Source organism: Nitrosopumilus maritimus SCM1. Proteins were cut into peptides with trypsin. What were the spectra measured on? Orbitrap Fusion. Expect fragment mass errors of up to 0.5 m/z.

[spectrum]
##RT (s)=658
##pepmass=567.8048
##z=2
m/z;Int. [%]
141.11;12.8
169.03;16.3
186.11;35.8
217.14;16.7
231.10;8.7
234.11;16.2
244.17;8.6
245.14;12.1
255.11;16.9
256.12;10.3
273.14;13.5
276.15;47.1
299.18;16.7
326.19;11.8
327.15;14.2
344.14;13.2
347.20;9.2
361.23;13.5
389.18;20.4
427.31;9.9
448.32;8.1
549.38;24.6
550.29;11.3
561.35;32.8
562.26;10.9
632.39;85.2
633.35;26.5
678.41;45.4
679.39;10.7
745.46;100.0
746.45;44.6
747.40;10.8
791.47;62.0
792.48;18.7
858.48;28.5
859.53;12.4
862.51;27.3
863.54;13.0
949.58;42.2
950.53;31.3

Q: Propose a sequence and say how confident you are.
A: ANSALETTISK
Confidence: firm, 99%

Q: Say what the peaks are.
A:
* 169.03 = b2-NH3
* 186.11 = b2
* 217.14 = y2-NH3
* 234.11 = y2
* 245.14 = a3
* 255.11 = b3-H2O
* 273.14 = b3
* 326.19 = b4-H2O
* 327.15 = b4-NH3
* 344.14 = b4
* 347.20 = y3
* 448.32 = y4
* 549.38 = y5
* 550.29 = y5 M+1
* 678.41 = y6
* 679.39 = y6 M+1
* 791.47 = y7
* 792.48 = y7 M+1
* 862.51 = y8
* 863.54 = y8 M+1
* 949.58 = y9
* 950.53 = y9 M+1

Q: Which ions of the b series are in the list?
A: b2, b3 and b4.

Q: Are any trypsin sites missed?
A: Count: 0.